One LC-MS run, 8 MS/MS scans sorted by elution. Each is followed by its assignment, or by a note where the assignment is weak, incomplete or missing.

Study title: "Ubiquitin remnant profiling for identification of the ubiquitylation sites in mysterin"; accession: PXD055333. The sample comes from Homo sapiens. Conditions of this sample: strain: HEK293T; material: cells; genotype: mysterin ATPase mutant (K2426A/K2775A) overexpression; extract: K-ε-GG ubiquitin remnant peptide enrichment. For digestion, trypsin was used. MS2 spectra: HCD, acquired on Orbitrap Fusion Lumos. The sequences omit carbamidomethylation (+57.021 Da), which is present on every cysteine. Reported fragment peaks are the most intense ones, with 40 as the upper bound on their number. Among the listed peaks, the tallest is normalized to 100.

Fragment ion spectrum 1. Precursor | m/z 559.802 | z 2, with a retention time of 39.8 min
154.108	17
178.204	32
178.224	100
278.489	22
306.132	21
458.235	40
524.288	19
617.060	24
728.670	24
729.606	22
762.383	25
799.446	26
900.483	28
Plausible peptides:
1. AFTVK(gg)PEGR (very high, 99%)
Modified residues: a diglycine remnant of ubiquitin on K5
Monoisotopic mass: 1117.5880 Da
Explained intensity: 28%
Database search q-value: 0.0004
Stretches of unproven order: V4-K5, P6-R9
Ions assigned:
154.108	17	unknown
178.204	32	unknown
178.224	100	unknown
278.489	22	unknown
306.132	21	unknown
458.235	40	y4
524.288	19	y8 2+
617.060	24	unknown
728.670	24	unknown
729.606	22	unknown
762.383	25	unknown
799.446	26	y6
900.483	28	y7

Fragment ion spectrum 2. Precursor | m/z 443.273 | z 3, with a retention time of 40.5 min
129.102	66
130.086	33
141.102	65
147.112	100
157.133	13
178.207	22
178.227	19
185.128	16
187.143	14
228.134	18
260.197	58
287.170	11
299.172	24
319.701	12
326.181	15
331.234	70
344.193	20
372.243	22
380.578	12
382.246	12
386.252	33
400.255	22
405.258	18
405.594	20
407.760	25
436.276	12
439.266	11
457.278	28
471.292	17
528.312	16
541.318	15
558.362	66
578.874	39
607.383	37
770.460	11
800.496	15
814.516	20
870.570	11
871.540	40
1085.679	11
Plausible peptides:
1. GQLTKK(gg)KSPVK (high, 85%)
2. another sequence or form (very low, 15%)
Modified residues: a diglycine remnant of ubiquitin on K6
Monoisotopic mass: 1326.7983 Da
Explained intensity: 32%
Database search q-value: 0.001
Stretches of unproven order: G1-L3, T4-K5, K7-V10
Ions assigned:
129.102	66	y1-H2O
130.086	33	y1-NH3
141.102	65	unknown
147.112	100	y1
157.133	13	unknown
178.207	22	unknown
178.227	19	unknown
185.128	16	unknown
187.143	14	unknown
228.134	18	unknown
260.197	58	unknown
287.170	11	unknown
299.172	24	b3
319.701	12	unknown
326.181	15	unknown
331.234	70	unknown
344.193	20	unknown
372.243	22	unknown
380.578	12	unknown
382.246	12	unknown
386.252	33	unknown
400.255	22	unknown
405.258	18	unknown
405.594	20	unknown
407.760	25	unknown
436.276	12	unknown
439.266	11	unknown
457.278	28	unknown
471.292	17	QLTK internal
528.312	16	b5
541.318	15	unknown
558.362	66	y5
578.874	39	unknown
607.383	37	unknown
770.460	11	b6
800.496	15	y6
814.516	20	unknown
870.570	11	unknown
871.540	40	unknown
1085.679	11	unknown

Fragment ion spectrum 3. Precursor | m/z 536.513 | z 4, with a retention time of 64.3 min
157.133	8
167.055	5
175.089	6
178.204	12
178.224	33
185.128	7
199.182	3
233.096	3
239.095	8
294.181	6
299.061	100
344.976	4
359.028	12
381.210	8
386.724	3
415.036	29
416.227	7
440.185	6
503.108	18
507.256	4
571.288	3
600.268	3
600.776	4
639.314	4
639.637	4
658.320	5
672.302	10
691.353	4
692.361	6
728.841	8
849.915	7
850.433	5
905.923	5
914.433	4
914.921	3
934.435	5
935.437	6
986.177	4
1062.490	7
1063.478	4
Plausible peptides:
1. IAMEK(gg)LSGHQFENYSFK (very high, 99%)
Modified residues: a diglycine remnant of ubiquitin on K5
Monoisotopic mass: 2142.0204 Da
Explained intensity: 24%
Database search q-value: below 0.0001
Stretches of unproven order: I1-A2, S7-G8, F11-E12, N13-Y14, F16-K17
Ions assigned:
157.133	8	a2
167.055	5	unknown
175.089	6	unknown
178.204	12	unknown
178.224	33	unknown
185.128	7	b2
199.182	3	unknown
233.096	3	unknown
239.095	8	unknown
294.181	6	y2
299.061	100	unknown
344.976	4	unknown
359.028	12	unknown
381.210	8	y3
386.724	3	unknown
415.036	29	unknown
416.227	7	unknown
440.185	6	unknown
503.108	18	unknown
507.256	4	unknown
571.288	3	unknown
600.268	3	y9 2+
600.776	4	unknown
639.314	4	unknown
639.637	4	unknown
658.320	5	y5
672.302	10	y11 2+
691.353	4	unknown
692.361	6	unknown
728.841	8	y12 2+
849.915	7	y13 2+
850.433	5	unknown
905.923	5	y14-NH3 2+
914.433	4	y14 2+
914.921	3	unknown
934.435	5	y7
935.437	6	y7 13C
986.177	4	unknown
1062.490	7	y8
1063.478	4	unknown

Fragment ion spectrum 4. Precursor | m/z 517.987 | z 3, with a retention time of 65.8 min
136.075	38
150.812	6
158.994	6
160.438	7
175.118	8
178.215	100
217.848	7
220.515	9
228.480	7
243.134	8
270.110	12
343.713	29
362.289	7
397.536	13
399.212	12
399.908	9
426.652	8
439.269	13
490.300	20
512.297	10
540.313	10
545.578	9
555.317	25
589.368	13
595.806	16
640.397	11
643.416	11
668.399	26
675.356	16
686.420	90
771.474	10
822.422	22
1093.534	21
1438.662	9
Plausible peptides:
1. IENVVLVVPVKTK(gg) (low, 50%)
2. IENVVLVVPVK(gg)TK (low, 45%)
The fragments leave the site open.
Ions assigned (top candidate):
136.075	38	unknown
150.812	6	unknown
158.994	6	unknown
160.438	7	unknown
175.118	8	unknown
178.215	100	unknown
217.848	7	unknown
220.515	9	unknown
228.480	7	unknown
243.134	8	b2
270.110	12	unknown
343.713	29	y5 2+
362.289	7	unknown
397.536	13	unknown
399.212	12	unknown
399.908	9	unknown
426.652	8	unknown
439.269	13	unknown
490.300	20	y3
512.297	10	unknown
540.313	10	unknown
545.578	9	unknown
555.317	25	b5
589.368	13	y4
595.806	16	unknown
640.397	11	unknown
643.416	11	unknown
668.399	26	b6
675.356	16	unknown
686.420	90	y5
771.474	10	unknown
822.422	22	unknown
1093.534	21	unknown
1438.662	9	unknown

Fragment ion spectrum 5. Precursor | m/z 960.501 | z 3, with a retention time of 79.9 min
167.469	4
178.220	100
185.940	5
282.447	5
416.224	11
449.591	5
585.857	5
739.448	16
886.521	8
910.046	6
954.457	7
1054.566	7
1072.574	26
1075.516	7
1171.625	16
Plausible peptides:
1. ITNAK(gg)GDVEEVQGPGVVGEFPIISPGR (low, 60%)
2. another sequence or form (low, 40%)
Ions assigned:
167.469	4	unknown
178.220	100	unknown
185.940	5	unknown
282.447	5	unknown
416.224	11	y4
449.591	5	unknown
585.857	5	unknown
739.448	16	y7
886.521	8	y8
910.046	6	unknown
954.457	7	unknown
1054.566	7	y10-H2O
1072.574	26	y10
1075.516	7	unknown
1171.625	16	y11

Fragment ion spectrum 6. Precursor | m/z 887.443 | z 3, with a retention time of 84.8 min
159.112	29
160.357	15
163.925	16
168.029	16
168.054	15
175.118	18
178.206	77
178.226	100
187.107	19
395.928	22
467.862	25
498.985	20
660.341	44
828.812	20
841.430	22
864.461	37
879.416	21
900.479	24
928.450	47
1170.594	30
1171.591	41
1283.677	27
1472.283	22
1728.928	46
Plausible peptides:
1. SVMNTAGNSAPSLFLK(gg)SNFEYLR (high, 90%)
Modified residues: a diglycine remnant of ubiquitin on K16
Monoisotopic mass: 2659.3064 Da
Explained intensity: 36%
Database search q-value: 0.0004
Stretches of unproven order: S1-V2, M3-A10, P11-F14, N18-L22
Ions assigned:
159.112	29	a2
160.357	15	unknown
163.925	16	unknown
168.029	16	unknown
168.054	15	unknown
175.118	18	y1
178.206	77	unknown
178.226	100	unknown
187.107	19	b2
395.928	22	unknown
467.862	25	unknown
498.985	20	unknown
660.341	44	unknown
828.812	20	unknown
841.430	22	y6
864.461	37	y13 2+
879.416	21	unknown
900.479	24	unknown
928.450	47	y7
1170.594	30	y8
1171.591	41	y8 13C
1283.677	27	y9
1472.283	22	unknown
1728.928	46	unknown

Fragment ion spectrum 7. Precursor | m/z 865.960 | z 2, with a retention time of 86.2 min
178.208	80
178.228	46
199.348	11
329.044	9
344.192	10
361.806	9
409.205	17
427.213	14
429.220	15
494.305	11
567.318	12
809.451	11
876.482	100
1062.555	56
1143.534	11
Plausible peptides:
1. (pyro)-QTITK(gg)WPGDILAYK (high, 90%)
Modified residues: cyclisation to pyroglutamate on the N-terminus and a diglycine remnant of ubiquitin on K5
Monoisotopic mass: 1729.9039 Da
Explained intensity: 54%
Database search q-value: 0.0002
Stretches of unproven order: Q1-T4, P7-I10, L11-K14
Ions assigned:
178.208	80	unknown
178.228	46	unknown
199.348	11	unknown
329.044	9	unknown
344.192	10	TK(gg) internal
361.806	9	unknown
409.205	17	b4-H2O
427.213	14	b4
429.220	15	unknown
494.305	11	y4
567.318	12	PGDILA internal
809.451	11	unknown
876.482	100	y8
1062.555	56	y9
1143.534	11	unknown

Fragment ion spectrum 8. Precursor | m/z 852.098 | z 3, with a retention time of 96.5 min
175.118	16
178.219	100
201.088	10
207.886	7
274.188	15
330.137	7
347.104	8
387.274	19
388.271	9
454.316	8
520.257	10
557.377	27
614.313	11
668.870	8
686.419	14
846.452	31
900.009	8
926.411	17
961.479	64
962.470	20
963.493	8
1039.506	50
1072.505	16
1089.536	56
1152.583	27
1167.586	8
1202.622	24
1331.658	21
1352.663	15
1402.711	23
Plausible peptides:
1. (pyro)-QNLSK(gg)EELIAELQDCEGLIVR (very high, 99%)
Modified residues: cyclisation to pyroglutamate on the N-terminus and a diglycine remnant of ubiquitin on K5
Monoisotopic mass: 2553.2745 Da
Explained intensity: 72%
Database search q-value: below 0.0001
Stretches of unproven order: Q1-E7, G17-L18
Ions assigned:
175.118	16	y1
178.219	100	unknown
201.088	10	AE internal
207.886	7	unknown
274.188	15	y2
330.137	7	unknown
347.104	8	CEG internal
387.274	19	y3
388.271	9	unknown
454.316	8	unknown
520.257	10	b8 2+
557.377	27	y5
614.313	11	K(gg)EEL internal
668.870	8	unknown
686.419	14	y6
846.452	31	y7
900.009	8	unknown
926.411	17	b7
961.479	64	y8
962.470	20	unknown
963.493	8	unknown
1039.506	50	b8
1072.505	16	y9-NH3
1089.536	56	y9
1152.583	27	b9
1167.586	8	unknown
1202.622	24	y10
1331.658	21	y11
1352.663	15	b11
1402.711	23	y12